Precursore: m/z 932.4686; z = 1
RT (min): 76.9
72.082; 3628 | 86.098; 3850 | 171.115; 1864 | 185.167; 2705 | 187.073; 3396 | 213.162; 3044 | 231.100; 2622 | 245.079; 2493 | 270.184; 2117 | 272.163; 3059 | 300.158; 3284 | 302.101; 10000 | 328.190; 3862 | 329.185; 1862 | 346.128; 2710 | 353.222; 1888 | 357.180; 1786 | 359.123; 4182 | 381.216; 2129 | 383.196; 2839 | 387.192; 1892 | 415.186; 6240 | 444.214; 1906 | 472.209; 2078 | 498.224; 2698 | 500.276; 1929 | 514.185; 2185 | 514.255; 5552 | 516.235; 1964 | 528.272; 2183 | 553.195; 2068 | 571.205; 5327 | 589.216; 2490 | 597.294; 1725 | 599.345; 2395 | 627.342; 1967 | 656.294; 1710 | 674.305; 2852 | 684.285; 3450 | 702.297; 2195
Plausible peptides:
1. TEDGEGIVI	70%
What each peak is:
72.082; 3628 "imm(V)" | 86.098; 3850 "imm(L/I)" | 171.115; 1864 "?" | 185.167; 2705 "?" | 187.073; 3396 "?" | 213.162; 3044 "y2-H2O" | 231.100; 2622 "b2" | 245.079; 2493 "?" | 270.184; 2117 "int. GIV" | 272.163; 3059 "?" | 300.158; 3284 "int. EGI" | 302.101; 10000 "int. EDG" | 328.190; 3862 "?" | 329.185; 1862 "?" | 346.128; 2710 "b3" | 353.222; 1888 "?" | 357.180; 1786 "int. GEGI" | 359.123; 4182 "int. DGEG" | 381.216; 2129 "?" | 383.196; 2839 "?" | 387.192; 1892 "?" | 415.186; 6240 "?" | 444.214; 1906 "?" | 472.209; 2078 "?" | 498.224; 2698 "?" | 500.276; 1929 "?" | 514.185; 2185 "b5-H2O" | 514.255; 5552 "?" | 516.235; 1964 "?" | 528.272; 2183 "?" | 553.195; 2068 "?" | 571.205; 5327 "b6-H2O" | 589.216; 2490 "b6" | 597.294; 1725 "?" | 599.345; 2395 "?" | 627.342; 1967 "?" | 656.294; 1710 "?" | 674.305; 2852 "a7" | 684.285; 3450 "b7-H2O" | 702.297; 2195 "b7"

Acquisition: The biological source of the sample is Homo sapiens. Experimental condition: strain: HAP1; material: cultured cells; extract: HLA class I immunopeptides (W6/32 immunoprecipitation). No protease step here; the peptides were measured undigested. Instrument and fragmentation method: Q Exactive HF, HCD.